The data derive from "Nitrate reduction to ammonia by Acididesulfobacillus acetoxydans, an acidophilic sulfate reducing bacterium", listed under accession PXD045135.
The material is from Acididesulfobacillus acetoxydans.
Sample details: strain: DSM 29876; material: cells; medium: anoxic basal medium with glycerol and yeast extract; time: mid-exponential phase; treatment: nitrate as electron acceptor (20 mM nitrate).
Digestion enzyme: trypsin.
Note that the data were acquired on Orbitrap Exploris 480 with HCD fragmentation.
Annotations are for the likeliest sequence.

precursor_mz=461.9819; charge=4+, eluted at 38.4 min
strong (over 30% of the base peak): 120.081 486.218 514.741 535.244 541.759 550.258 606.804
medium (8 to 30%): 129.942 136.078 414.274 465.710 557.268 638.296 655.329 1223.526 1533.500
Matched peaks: y4 at 414.274; y10²⁺ at 514.741; y11²⁺ at 550.258; y12²⁺ at 606.804; y13²⁺ at 655.329; immonium F at 120.081; immonium Y at 136.078
Ranked matches:
1. FGLMSPLAVDAYAGPGLK and a calcium ion in place of two protons (+37.947 Da), position not fixed by the fragments (confidence 40%)
Neutral mass: 1843.898 Da